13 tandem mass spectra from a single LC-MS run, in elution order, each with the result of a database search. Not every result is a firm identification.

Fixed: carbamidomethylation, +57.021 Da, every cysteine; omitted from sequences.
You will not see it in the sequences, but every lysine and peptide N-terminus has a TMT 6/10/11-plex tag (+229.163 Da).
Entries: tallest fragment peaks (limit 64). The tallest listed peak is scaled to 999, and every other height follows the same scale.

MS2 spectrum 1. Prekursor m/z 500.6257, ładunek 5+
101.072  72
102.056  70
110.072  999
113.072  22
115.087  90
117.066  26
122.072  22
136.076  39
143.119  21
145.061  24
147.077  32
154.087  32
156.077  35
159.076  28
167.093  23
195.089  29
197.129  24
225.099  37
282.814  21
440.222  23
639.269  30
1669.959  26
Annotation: 102.056 = immonium E
Peptide call: ATDAT[Phospho]PMPPPPSCPS[Phospho]ERVTV (outside chance, 10%); or ATDAT[Phospho]PMPPPPS[Phospho]CPSERVTV (outside chance, 10%); or ATDAT[Phospho]PMPPPPSCPSERVT[Phospho]V (outside chance, 10%); or AT[Phospho]DAT[Phospho]PMPPPPSCPSERVTV (outside chance, 5%)
The site of the modification is ambiguous.

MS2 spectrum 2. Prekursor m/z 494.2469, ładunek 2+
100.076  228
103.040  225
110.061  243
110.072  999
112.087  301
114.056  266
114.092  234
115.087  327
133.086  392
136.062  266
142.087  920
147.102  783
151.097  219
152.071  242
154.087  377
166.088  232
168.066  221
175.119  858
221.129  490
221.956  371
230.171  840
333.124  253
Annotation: no ion series assigned
Peptide call: unassigned

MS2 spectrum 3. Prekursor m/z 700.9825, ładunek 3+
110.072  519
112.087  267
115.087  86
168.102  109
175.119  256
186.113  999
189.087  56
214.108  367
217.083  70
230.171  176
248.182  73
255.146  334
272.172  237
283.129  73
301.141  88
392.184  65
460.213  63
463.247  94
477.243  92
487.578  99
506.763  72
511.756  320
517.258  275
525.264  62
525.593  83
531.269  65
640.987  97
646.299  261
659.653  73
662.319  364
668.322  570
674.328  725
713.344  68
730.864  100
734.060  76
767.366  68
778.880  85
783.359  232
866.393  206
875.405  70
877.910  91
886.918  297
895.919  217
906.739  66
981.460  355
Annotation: no ion series assigned
Peptide call: no confident match

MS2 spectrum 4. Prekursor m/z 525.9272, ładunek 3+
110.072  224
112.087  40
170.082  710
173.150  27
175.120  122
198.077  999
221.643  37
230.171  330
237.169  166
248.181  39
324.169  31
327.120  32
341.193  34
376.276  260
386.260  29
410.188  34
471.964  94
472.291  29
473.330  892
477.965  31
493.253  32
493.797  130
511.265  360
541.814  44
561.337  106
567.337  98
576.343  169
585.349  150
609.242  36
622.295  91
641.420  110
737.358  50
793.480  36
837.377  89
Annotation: no ion series assigned
Peptide call: unknown

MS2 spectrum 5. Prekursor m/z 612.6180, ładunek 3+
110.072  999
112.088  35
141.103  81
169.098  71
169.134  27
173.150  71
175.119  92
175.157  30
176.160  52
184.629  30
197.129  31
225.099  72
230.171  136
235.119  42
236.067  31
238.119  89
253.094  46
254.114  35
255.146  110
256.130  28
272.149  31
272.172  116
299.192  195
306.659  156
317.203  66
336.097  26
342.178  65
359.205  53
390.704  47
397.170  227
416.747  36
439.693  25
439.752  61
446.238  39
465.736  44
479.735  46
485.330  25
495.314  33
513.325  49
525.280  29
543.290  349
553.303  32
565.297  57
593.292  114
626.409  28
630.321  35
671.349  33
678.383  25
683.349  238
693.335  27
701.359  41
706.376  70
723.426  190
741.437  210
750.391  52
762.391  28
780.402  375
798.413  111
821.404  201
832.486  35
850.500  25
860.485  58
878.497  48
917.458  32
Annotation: no ion series assigned
Peptide call: none found

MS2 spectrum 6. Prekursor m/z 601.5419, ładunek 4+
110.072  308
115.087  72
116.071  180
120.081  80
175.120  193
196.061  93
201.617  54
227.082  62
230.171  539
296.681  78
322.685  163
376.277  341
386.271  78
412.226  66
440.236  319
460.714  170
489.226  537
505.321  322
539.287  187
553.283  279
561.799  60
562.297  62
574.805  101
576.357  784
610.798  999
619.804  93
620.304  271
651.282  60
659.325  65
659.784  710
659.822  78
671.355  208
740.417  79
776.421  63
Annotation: no ion series assigned
Peptide call: not identified

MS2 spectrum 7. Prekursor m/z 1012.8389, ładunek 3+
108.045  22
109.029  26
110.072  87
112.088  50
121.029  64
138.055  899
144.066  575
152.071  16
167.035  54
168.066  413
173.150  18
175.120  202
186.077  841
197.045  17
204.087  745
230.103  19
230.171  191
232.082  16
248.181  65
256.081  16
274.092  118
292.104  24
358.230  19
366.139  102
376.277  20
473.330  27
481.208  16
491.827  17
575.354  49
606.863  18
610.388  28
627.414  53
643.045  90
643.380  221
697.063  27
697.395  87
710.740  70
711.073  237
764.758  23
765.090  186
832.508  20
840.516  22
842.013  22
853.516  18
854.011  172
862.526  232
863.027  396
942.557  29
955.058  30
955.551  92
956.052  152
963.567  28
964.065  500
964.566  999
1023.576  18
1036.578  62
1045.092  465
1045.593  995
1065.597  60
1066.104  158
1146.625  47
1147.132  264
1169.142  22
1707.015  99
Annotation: no ion series assigned
Peptide call: unknown

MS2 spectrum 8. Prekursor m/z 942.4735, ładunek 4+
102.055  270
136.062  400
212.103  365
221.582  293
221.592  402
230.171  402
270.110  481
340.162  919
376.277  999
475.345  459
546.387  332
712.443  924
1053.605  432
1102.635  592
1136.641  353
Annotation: no ion series assigned
Peptide call: not identified

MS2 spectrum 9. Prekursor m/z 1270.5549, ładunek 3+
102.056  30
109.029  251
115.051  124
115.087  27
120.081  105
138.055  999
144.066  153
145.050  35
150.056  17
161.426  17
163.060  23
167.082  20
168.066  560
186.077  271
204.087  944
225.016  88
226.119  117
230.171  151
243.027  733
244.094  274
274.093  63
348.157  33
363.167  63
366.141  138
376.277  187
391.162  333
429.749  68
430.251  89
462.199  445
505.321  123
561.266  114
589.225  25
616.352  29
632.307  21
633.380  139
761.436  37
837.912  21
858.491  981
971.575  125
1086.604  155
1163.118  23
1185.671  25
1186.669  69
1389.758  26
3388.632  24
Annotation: no ion series assigned
Peptide call: none found

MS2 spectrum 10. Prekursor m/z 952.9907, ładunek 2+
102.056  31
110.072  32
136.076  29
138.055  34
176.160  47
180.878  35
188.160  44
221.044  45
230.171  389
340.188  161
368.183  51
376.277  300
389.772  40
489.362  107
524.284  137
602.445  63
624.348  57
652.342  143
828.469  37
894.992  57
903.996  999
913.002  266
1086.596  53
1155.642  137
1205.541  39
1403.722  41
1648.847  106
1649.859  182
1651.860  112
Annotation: 376.277 = y1 +K | 489.362 = y2 +L | 602.445 = y3 +I | 652.342 = b3 +RS[Phospho]V | 1155.642 = y9-H3PO4 | 1205.541 = b9-H3PO4 | 624.348 = a3 | 903.996 = prec-H3PO4++ | 230.171 = cleaved tag
Peptide call: RS[Phospho]VNPTGS[Phospho]DILK (uncertain, 40%); or RSVNPT[Phospho]GS[Phospho]DILK (outside chance, 10%); or RS[Phospho]VNPT[Phospho]GSDILK (outside chance, 10%)
The site of the modification is ambiguous.

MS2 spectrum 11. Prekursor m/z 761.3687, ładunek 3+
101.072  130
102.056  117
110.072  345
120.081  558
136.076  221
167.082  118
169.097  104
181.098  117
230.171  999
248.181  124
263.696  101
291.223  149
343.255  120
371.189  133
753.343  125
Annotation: no ion series assigned
Peptide call: none found

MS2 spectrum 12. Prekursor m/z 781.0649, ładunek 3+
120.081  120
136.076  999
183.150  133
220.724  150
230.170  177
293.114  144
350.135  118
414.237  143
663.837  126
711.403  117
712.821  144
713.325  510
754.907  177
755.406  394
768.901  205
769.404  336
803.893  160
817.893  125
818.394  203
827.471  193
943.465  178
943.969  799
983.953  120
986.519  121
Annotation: no ion series assigned
Peptide call: unknown

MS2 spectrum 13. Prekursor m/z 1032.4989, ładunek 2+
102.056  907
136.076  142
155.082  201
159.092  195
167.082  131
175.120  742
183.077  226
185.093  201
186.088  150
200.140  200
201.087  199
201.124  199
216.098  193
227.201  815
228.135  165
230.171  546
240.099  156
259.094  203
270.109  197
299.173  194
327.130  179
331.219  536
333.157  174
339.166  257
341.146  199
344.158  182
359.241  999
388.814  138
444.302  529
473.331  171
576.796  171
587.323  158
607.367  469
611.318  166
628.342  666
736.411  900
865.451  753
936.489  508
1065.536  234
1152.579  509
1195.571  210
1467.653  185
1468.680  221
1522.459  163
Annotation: no ion series assigned
Peptide call: no peptide assigned

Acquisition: Species of origin: Mus musculus. Recorded for this sample: method: TMT labelled, phosphopeptide enrichment, LC-MS/MS. The enzyme used for digestion was trypsin. MS2 fragmentation method: HCD.